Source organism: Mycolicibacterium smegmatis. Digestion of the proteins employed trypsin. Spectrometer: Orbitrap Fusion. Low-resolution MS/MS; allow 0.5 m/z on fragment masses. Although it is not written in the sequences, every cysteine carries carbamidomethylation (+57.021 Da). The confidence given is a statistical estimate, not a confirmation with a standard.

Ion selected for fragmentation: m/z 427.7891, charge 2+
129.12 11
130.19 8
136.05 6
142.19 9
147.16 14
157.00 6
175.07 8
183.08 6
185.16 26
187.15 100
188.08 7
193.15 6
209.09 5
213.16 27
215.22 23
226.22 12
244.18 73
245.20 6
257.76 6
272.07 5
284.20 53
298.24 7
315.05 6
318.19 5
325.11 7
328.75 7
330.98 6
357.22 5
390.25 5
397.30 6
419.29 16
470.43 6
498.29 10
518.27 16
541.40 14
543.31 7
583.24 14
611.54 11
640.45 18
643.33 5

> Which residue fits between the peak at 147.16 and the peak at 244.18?
Taking the difference yields 97.02, in agreement with proline (P), residue mass 97.05.

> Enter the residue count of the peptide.
8 residues.

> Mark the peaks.
147.16: y1 +K; 244.18: y2 +P; 357.22: y3 +L; 541.40: y5 +IA; 640.45: y6 +V; 215.22: b2 +TL; 498.29: b5 +VIA; 611.54: b6 +L; 129.12: y1-H2O; 226.22: y2-H2O; 187.15: a2; 470.43: a5

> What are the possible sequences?
TLVIALPK
Certainty: 99%

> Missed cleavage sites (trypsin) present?
No.

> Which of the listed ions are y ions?
y1, y2, y3, y5 and y6.

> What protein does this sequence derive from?
Cys-tRNA(Pro)/Cys-tRNA(Cys) deacylase (MSMEI_1873, I7F9V3), residues 76 to 83; number of other genes with the same peptide: 1.

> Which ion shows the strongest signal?
m/z 187.15: a2, the first 2 residues (TL), charge 1+, minus CO.